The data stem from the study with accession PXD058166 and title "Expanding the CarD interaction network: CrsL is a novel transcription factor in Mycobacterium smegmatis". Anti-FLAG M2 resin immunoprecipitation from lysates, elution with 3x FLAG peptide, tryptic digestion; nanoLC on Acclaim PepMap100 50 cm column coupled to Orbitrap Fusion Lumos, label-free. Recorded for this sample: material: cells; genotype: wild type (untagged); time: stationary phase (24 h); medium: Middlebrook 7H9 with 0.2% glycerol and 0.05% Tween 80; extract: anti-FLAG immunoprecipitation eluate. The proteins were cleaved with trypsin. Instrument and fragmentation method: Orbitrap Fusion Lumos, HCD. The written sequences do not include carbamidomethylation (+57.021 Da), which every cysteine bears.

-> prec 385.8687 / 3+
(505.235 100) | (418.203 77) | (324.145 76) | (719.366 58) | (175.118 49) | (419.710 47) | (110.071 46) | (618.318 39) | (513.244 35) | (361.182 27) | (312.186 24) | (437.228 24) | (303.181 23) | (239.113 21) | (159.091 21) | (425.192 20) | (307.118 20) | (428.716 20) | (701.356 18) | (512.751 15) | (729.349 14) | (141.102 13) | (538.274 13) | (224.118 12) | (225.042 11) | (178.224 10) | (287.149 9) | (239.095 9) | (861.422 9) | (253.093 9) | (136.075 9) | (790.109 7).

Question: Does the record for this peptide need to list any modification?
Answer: No, none to report.

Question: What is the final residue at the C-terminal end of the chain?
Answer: Arginine, symbol R.

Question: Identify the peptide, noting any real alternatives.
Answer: LWHTLSGGER, probability 99%

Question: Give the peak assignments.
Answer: 175.118 y_1+ | 361.182 y_3+ | 418.203 y_4+ | 505.235 y_5+ | 618.318 y_6+ | 719.366 y_7+ | 428.716 y_8++ | 437.228 b_3+ | 538.274 b_4+ | 701.356 y_7-H2O+ | 419.710 y_8-H2O++ | 512.751 y_9-H2O++ | 513.244 y_9-NH3++ | 239.113 internal HT | 324.145 internal WH | 425.192 internal WHT | 110.071 imm(H) | 159.091 imm(W)

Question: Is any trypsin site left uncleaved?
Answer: No site was missed.

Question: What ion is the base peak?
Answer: mz=505.235; ion=y_5+; description=the last 5 residues (SGGER), charge 1+

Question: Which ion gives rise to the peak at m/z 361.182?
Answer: m/z 361.182, ion y_3+, the last 3 residues (GER), charge 1+.

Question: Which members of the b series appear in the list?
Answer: b3 and b4.